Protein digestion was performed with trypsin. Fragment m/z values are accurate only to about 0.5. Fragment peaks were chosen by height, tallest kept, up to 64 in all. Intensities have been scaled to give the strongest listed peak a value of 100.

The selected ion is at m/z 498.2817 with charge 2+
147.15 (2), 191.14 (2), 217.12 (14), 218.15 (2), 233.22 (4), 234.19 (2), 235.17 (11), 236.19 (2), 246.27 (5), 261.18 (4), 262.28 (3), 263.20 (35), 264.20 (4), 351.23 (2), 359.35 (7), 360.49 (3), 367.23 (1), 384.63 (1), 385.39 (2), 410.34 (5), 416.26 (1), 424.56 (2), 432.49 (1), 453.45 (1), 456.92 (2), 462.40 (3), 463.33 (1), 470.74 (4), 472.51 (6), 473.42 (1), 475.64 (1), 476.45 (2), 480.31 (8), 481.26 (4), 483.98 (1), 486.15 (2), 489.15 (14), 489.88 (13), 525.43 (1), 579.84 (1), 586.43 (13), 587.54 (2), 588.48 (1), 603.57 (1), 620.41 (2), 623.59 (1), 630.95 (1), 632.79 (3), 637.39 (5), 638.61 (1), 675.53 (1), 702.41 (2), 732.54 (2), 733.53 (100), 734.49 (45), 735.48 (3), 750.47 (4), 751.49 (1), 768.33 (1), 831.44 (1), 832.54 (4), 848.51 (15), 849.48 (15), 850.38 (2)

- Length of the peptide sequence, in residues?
  A total of 8 residues.

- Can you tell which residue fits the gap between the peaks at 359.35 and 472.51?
  Here the gap is 113.16, a match for leucine or isoleucine (L/I) with its residue mass of 113.08.

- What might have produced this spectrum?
  FDFNIIVK
P(correct): 0.99
Alternatives: none

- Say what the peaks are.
  733.53 = y6, 734.49 = y6 13C, 263.20 = b2, 848.51 = y7, 489.15 = parent-H2O^2, 586.43 = y5, 235.17 = a2, 359.35 = y3, 472.51 = y4, 410.34 = b3, 637.39 = b5, 246.27 = y2, 832.54 = b7-NH3, 750.47 = b6, 732.54 = b6-H2O, 147.15 = y1, 587.54 = y5 13C, 473.42 = y4 13C, 751.49 = b6 13C

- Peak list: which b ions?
  b2, b3, b5 and b6.